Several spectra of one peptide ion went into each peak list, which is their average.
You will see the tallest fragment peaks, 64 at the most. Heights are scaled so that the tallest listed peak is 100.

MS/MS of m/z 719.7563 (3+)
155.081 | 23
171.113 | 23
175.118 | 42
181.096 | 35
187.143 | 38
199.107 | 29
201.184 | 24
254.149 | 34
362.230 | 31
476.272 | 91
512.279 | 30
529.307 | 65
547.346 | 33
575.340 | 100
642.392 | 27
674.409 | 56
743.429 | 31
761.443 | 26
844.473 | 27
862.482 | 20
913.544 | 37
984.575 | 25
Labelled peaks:
m/z 175.12: y1
m/z 529.31: y5
m/z 642.39: y6
m/z 913.54: y9
m/z 984.58: y10
m/z 362.23: b1
m/z 476.27: b2
m/z 575.34: b3
m/z 674.41: b4
m/z 761.44: b5
m/z 862.48: b6
m/z 512.28: y5-NH3
m/z 743.43: b5-H2O
m/z 844.47: b6-H2O
m/z 547.35: a3
m/z 155.08: internal-PG
m/z 171.11: internal-TP-CO
m/z 181.10: internal-TP-H2O
m/z 199.11: internal-TP
m/z 254.15: internal-PGV
Shortlist:
1. (itraq8)-GNVVSTPTIAGTILPGVTR, 0.99
Modifications: an iTRAQ 8-plex tag on the N-terminus; Elemental formula: C88[13C]7H165N26[15N]O29; Intensity explained: 93%; From protein: Methionine aminotransferase BCAT4 (BCAT4, Q9LE06); Residues: 245-263; Protein's organism: Arabidopsis thaliana

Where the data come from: Source species: Arabidopsis thaliana. Spectra were acquired by HCD fragmentation.